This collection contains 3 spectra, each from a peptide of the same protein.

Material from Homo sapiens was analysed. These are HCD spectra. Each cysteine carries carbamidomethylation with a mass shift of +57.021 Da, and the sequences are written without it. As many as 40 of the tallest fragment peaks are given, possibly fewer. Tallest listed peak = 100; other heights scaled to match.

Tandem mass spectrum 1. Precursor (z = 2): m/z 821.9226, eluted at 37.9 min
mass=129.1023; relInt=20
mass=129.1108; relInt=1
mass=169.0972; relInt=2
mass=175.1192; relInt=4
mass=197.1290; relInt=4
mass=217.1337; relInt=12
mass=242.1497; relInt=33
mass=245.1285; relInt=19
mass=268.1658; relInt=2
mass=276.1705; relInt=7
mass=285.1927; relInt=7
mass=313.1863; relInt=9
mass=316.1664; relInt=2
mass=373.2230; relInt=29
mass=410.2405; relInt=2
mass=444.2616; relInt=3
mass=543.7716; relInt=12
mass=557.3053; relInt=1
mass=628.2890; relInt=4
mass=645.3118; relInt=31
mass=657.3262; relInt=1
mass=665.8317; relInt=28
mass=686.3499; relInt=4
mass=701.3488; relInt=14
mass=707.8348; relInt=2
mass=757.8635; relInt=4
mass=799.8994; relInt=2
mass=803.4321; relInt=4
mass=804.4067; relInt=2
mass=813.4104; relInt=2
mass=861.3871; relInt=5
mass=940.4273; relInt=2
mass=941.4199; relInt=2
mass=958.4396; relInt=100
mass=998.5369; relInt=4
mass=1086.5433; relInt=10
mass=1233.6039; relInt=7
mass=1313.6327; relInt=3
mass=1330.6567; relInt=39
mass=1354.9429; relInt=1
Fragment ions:
internal-AP 169.0972
y1+ 175.1192
internal-PF-CO 217.1337
b3+ 242.1497
internal-PF 245.1285
internal-FK 276.1705
a4+ 285.1927
b4+ 313.1863
internal-APF 316.1664
internal-PFK 373.2230
b5+ 410.2405
internal-APFK 444.2616
y10++ 543.7716
b6+ 557.3053
y6-NH3+ 628.2890
y6+ 645.3118
y12++ 665.8317
internal-PFKPSE 686.3499
y13++ 701.3488
parent-NH3++ 813.4104
y8+ 861.3871
y9-H2O+ 940.4273
y9-NH3+ 941.4199
y9+ 958.4396
b10+ 998.5369
y10+ 1086.5433
y11+ 1233.6039
y12-NH3+ 1313.6327
y12+ 1330.6567
ID: GALAPFKPSEPGANMR (0.99)

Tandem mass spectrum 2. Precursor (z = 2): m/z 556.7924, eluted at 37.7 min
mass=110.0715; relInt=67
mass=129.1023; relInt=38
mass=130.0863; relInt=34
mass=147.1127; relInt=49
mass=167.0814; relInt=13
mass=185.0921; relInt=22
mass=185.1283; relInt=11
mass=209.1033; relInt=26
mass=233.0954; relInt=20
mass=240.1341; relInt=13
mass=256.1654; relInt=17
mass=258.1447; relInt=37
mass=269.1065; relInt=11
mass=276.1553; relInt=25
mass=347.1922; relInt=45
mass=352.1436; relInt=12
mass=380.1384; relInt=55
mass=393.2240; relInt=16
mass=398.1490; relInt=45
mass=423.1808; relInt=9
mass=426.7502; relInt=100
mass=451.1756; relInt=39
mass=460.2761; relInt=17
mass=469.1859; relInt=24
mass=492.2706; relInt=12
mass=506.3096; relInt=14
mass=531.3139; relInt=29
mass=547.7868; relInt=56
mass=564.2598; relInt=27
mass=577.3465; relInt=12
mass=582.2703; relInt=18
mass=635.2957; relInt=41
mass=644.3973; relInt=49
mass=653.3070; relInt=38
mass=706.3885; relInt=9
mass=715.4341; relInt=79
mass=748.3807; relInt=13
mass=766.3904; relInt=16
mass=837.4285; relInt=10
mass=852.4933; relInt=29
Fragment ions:
imm. H 110.0715
y1-H2O+ 129.1023
y1-NH3+ 130.0863
y1+ 147.1127
internal-AL 185.1283
internal-HA 209.1033
a2+ 233.0954
internal-ALA 256.1654
y2-H2O+ 258.1447
internal-MH 269.1065
y2+ 276.1553
y3+ 347.1922
b3-H2O+ 380.1384
internal-HALA 393.2240
b3+ 398.1490
y8++ 426.7502
b4-H2O+ 451.1756
y4+ 460.2761
b4+ 469.1859
y9++ 492.2706
y5+ 531.3139
parent-H2O++ 547.7868
b5-H2O+ 564.2598
b5+ 582.2703
b6-H2O+ 635.2957
y6+ 644.3973
b6+ 653.3070
y7+ 715.4341
b7-H2O+ 748.3807
b7+ 766.3904
b8+ 837.4285
y8+ 852.4933
ID: EMHALAIAEK (0.99)

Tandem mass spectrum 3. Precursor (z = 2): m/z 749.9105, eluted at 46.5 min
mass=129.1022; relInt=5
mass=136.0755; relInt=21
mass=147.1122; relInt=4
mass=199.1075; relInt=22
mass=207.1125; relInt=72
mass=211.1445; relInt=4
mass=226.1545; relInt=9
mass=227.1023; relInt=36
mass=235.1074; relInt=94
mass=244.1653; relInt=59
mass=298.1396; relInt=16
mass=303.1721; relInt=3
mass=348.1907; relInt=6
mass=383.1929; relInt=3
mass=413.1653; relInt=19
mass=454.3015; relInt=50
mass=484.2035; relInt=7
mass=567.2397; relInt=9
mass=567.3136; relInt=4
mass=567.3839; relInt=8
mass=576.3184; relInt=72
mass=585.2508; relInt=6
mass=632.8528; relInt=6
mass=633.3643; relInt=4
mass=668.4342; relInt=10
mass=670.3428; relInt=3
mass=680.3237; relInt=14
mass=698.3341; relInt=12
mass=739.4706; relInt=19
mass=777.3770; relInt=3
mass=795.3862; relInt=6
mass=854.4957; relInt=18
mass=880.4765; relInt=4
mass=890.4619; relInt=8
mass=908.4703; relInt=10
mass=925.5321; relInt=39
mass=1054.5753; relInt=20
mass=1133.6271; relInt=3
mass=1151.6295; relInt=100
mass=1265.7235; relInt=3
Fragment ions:
y1-H2O+ 129.1022
imm. Y 136.0755
y1+ 147.1122
internal-PE-CO 199.1075
a2+ 207.1125
internal-IP 211.1445
y2-H2O+ 226.1545
internal-PE 227.1023
b2+ 235.1074
y2+ 244.1653
internal-PEA 298.1396
b3+ 348.1907
internal-PEAD 413.1653
y4+ 454.3015
internal-PEADA 484.2035
y11-H2O++ 567.3136
y5+ 567.3839
y11++ 576.3184
internal-PEADAT 585.2508
y6+ 668.4342
y7+ 739.4706
y8+ 854.4957
y9+ 925.5321
y10+ 1054.5753
y11-H2O+ 1133.6271
y11+ 1151.6295
ID: AYIPEADATLPLPK (0.99)

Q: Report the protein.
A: Coiled-coil domain-containing protein 146 (CCDC146, Q8IYE0).

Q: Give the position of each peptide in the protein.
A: EMHALAIAEK (877-886), AYIPEADATLPLPK (912-925), GALAPFKPSEPGANMR (928-943).

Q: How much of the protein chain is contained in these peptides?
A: 40 of 955 amino acid residues (4%).